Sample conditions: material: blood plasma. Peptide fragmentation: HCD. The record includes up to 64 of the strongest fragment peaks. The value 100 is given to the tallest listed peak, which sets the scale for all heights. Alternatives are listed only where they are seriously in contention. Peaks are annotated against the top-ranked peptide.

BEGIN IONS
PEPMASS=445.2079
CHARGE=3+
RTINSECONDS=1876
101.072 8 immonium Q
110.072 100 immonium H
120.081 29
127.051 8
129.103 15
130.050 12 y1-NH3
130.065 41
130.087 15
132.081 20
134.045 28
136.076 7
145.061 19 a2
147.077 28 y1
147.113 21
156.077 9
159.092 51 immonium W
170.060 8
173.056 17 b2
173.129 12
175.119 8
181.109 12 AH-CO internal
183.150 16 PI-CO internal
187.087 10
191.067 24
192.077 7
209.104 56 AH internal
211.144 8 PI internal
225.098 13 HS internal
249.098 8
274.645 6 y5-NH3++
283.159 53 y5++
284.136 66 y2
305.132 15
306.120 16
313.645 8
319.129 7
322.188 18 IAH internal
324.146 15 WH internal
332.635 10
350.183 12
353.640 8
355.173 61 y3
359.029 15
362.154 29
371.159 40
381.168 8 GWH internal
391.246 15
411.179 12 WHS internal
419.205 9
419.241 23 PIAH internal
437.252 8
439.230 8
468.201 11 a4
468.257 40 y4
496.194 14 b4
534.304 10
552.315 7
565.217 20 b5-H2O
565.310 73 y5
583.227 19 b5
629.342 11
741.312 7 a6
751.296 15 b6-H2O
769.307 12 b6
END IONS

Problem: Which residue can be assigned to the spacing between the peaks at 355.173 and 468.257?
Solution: Gap of 113.084 observed, consistent with residue mass 113.084 for leucine or isoleucine (L/I).

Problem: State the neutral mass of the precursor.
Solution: 1332.602 Da, which is the difference m/z − 1.00728 multiplied by 3.

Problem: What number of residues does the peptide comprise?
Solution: 11 amino acid residues.

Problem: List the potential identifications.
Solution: DGWHSWPIAHQ
Estimated probability: 99%

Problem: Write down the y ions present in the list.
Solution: y1, y2, y3, y4 and y5.

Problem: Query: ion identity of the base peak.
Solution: The annotation at m/z 110.072 is immonium H, which stands for the immonium ion of histidine.

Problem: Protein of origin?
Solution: Hemopexin (HPX, P02790), residues 290 to 300.

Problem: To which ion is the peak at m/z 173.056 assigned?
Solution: That's b2 at m/z 173.056, in other words the first 2 residues (DG), charge 1+.